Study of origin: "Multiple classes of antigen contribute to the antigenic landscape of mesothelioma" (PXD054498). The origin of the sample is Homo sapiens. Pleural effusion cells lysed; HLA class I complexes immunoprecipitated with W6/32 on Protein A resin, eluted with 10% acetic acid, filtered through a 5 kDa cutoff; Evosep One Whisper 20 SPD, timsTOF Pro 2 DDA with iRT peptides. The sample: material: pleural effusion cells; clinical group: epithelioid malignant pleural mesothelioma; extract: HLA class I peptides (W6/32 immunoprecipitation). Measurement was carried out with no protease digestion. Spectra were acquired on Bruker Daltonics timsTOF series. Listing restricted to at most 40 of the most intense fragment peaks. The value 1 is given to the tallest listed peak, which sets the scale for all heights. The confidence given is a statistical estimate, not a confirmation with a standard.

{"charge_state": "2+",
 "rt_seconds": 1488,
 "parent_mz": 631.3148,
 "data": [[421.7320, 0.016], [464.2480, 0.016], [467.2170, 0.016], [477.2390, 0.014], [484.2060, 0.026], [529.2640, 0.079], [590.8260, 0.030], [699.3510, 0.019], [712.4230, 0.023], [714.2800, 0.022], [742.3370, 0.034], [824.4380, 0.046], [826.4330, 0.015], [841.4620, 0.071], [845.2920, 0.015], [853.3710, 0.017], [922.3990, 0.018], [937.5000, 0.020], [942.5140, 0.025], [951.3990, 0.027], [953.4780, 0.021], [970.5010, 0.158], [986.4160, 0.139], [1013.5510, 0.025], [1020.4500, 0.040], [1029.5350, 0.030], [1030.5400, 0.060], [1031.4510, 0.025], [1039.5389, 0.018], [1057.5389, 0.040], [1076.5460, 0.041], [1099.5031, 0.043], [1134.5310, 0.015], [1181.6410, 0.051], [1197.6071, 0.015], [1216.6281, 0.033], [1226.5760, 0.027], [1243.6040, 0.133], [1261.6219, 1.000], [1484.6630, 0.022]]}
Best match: KIRQWEESW (very high, 99%)
Formula: C58H84N16O16
Intensity explained: 60%
Bonds covered: 5 of 8
Protein's organism: Homo sapiens
Precursor neutral mass: 1260.615 Da
Residues the ladder does not order: K1-I2, R3-W5
Labelled peaks: b7-NH3++ 477.24; b5 712.42; b6-NH3 824.44; b6 841.46; a7 942.51; b7-NH3 953.48; b7 970.50; y7 1020.45; a8 1029.54; b8-H2O 1039.54; b8 1057.54; parent 1261.62